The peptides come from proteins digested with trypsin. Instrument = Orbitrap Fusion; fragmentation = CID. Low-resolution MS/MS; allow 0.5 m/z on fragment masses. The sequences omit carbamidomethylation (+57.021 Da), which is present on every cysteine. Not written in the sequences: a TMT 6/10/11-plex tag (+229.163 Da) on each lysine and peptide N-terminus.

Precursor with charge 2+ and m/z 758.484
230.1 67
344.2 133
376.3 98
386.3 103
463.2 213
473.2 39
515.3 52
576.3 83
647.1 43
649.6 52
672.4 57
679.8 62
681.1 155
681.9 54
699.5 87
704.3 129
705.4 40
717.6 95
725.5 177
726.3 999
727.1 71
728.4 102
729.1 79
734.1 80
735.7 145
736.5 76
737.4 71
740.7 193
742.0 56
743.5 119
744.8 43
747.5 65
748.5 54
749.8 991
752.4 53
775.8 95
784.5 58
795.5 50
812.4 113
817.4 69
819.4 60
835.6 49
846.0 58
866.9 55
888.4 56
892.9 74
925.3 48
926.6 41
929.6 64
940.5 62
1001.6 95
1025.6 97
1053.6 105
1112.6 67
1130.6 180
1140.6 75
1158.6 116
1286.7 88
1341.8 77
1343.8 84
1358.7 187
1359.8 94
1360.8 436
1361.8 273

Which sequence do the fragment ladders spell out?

Converting the precursor at m/z 758.484 (2+) to neutral mass gives 1514.953 Da.

Take water plus a proton (19.018) as the start and read the y series from the C-terminus:
y1 376.3: +357.3 = K(+229.16)
y2 463.2: +86.9 = S
y3 576.3: +113.1 = L/I
y4 704.3: +128.0 = Q
y5 817.4: +113.1 = L/I
y6 888.4: +71.0 = A
y7 1001.6: +113.2 = L/I
y8 1130.6: +129.0 = E
Subtract the last y ion from the whole peptide (MH+): 385.4 = R with the terminal +229.16

The b ions, taken from the N-terminus, build up from a proton (1.007):
b1 386.3: +385.3 = R with the terminal +229.16
b2 515.3: +129.0 = E
b? 812.4: +297.1 = possibly C(+57.02) + H (order not shown)
b? 940.5: +128.1 = Q
b? 1053.6: +113.1 = L/I
b? 1140.6: +87.0 = S
Delta (MH+ - H2O - last b): 357.4 = K(+229.16)

RELAIQISK matches; calculated mass 1514.955 Da. The steps do not tell L from I, so the letters chosen there are not shown by the ladders.

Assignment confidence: confident
Marked peaks:
m/z 376.3: y1
m/z 386.3: b1
m/z 463.2: y2
m/z 515.3: b2
m/z 576.3: y3
m/z 704.3: y4
m/z 705.4: y4 13C
m/z 749.8: precursor-18(2+)
m/z 784.5: a5
m/z 795.5: b5-17
m/z 812.4: b5
m/z 817.4: y5
m/z 888.4: y6
m/z 940.5: b6
m/z 1001.6: y7
m/z 1025.6: a7
m/z 1053.6: b7
m/z 1130.6: y8
m/z 1140.6: b8